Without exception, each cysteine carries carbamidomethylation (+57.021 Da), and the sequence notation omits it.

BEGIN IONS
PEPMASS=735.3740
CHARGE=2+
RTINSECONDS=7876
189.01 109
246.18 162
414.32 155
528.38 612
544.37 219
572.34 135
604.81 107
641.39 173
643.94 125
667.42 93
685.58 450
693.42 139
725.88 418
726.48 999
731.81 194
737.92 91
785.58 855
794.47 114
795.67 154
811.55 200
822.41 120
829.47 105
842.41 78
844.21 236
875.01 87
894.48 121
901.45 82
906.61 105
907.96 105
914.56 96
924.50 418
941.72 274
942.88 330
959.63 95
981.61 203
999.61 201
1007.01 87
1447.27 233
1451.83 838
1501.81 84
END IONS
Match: FGGFYLGSIGGPAAR
Posterior probability: 0.99
Modified residues: none
Chemical formula: C69H100N18O18
Share of listed intensity explained: 55%
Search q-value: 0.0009
Protein: Fumarate hydratase class I (fumA, A0A975BB58)
Taxon: Desulfonema limicola
Order not shown by the fragments: F1-G3, F4-Y5, G7-S8, P12-A13, A14-R15
Peak assignments: 726.48 -> precursor-H2O++; 785.58 -> y9+; 528.38 -> y6+; 685.58 -> b6+; 924.50 -> b9-H2O+; 544.37 -> a5+; 981.61 -> b10-H2O+; 999.61 -> b10+; 811.55 -> b8-H2O+; 641.39 -> y7+; 246.18 -> y2+; 414.32 -> y4+; 572.34 -> b5+; 604.81 -> y12++; 829.47 -> b8+; 914.56 -> a9+; 667.42 -> b6-H2O+

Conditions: Source organism: Desulfonema limicola str. Jadebusen. Recorded for this sample: strain: Jadebusen; material: cells; extract: whole-cell urea/thiourea lysate, tryptic in-solution digest (shotgun). The proteins had been digested by trypsin. Instrument of acquisition: Bruker Daltonics amaZon series. Fragment tolerance: 0.5 m/z.